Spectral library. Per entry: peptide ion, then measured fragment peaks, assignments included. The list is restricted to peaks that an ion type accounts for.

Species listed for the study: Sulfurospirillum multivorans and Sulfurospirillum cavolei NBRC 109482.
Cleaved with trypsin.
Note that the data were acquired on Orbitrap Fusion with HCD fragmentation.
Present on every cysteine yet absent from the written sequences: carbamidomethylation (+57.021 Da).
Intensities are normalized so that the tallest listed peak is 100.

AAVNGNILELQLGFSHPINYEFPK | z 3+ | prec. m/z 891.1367
129.10 13 y1-H2O
143.08 36 b2
147.11 12 y1
172.07 15 internal NG
214.12 28 internal VN
226.15 17 y2-H2O
242.15 38 b3
243.13 12 internal LE
244.17 100 y2
285.16 17 internal AVN
286.11 24 internal NGN
391.23 33 y3
399.20 17 y6++
510.23 26 b6-NH3
623.32 16 b7-NH3
640.34 13 b7
718.36 16 y12++
774.90 15 y13++
775.40 19 y13++ isotope
797.38 13 y6
830.41 16 y14-NH3++
838.93 15 y14++
895.47 44 y15++
959.99 43 y16++
1007.52 87 y8
1016.53 96 y17++
1073.07 24 y18++
1144.58 19 y9
1158.61 20 y20++
1215.63 22 y21++
1231.61 24 y10
1435.70 37 y12
1548.79 17 y13
ID confidence: 99%

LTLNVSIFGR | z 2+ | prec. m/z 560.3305
120.08 11 F immonium
175.12 7 y1
187.14 38 a2
197.13 18 b2-H2O
215.14 34 b2
228.13 19 internal LN
232.14 7 y2
310.21 13 b3-H2O
329.18 8 internal TLN
362.18 6 y3-NH3
379.21 17 y3
442.27 7 b4
492.29 17 y4
579.33 100 y5
678.39 44 y6
775.41 8 y7-NH3
792.44 81 y7
888.49 6 y8-NH3
905.52 68 y8
1006.57 20 y9
ID confidence: 99%